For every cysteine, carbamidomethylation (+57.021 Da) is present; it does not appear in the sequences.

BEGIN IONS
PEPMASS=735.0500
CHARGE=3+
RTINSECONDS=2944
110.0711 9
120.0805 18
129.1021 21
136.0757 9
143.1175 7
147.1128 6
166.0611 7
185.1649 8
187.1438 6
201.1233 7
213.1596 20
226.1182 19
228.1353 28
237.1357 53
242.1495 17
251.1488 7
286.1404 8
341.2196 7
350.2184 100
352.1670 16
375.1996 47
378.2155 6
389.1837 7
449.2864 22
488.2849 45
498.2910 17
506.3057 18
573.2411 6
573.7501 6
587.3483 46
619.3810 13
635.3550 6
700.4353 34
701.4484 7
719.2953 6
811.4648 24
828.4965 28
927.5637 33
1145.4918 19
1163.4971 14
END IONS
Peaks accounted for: {"147.1128": "y1 +K", "375.1996": "y3 +NN", "488.2849": "y4 +I", "587.3483": "y5 +V", "700.4353": "y6 +I", "828.4965": "y7 +Q", "927.5637": "y8 +V", "242.1495": "b3 +GAL", "389.1837": "b4 +M(+15.99)", "719.2953": "b7 +DSQ", "1163.4971": "b12", "129.1021": "y1-H2O", "811.4648": "y7-NH3", "573.2411": "b6-H2O", "1145.4918": "b12-H2O", "185.1649": "internal IV-CO", "213.1596": "internal IV", "228.1353": "internal VQ", "341.2196": "internal IVQ"}
Best candidate: GALM(+15.99)DSQQASGTIVQIVINNK
Conf.: very strong, 99%
Theoretical neutral mass: 2202.1314 Da | Explained intensity: 54% | Protein: Chordin-like protein 1 (CHRDL1, Q9BU40) | Position in protein: 233-253 | Organism: Homo sapiens | Measured neutral mass: 2202.128 Da | Residues whose order the peaks leave open: G1-L3, D5-Q7, Q8-T12

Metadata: Organism: Homo sapiens. For digestion, trypsin was used. For these spectra the fragmentation method was HCD.